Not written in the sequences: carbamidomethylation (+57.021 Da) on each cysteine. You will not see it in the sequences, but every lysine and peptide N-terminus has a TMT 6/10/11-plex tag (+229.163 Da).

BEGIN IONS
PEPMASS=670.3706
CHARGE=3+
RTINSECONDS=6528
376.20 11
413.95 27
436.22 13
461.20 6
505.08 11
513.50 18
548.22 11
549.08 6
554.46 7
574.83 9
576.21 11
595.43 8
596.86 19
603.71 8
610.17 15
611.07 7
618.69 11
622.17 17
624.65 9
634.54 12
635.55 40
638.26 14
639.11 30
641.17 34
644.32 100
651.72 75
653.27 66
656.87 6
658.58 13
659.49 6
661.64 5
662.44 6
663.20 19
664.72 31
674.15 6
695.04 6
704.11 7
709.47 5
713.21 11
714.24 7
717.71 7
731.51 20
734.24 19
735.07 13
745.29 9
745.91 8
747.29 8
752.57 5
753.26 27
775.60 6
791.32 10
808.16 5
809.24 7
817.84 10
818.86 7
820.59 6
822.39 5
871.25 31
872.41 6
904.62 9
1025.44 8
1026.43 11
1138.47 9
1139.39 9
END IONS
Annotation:
461.20	y4
548.22	y5 +S
663.20	y6 +D
734.24	y7 +A
871.25	y8 +H
436.22	y8^2
713.21	b4
1025.44	b7 +LQA
1138.47	b8 +L
638.26	b9^2 +H
674.15	b10^2 +A
731.51	b11^2 +D
513.50	y14^3 or b7^2
872.41	y8 isotope
Suggested sequence: LEQLLQALHADSQASR (90%)
Molecular formula: C83[13C]4H146N25[15N]O28; Precursor error: -0.2 ppm; Explained intensity: 20%; Backbone bonds with an ion: 7 of 15; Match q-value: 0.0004; Protein: Diacylglycerol kinase eta (Dgkh, D3YXJ0); Taxon: Mus musculus; Observed mass: 2008.090 Da

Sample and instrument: Sample: Mus musculus. Digestion of the proteins employed trypsin. These are CID spectra. Low-resolution MS/MS; allow 0.5 m/z on fragment masses.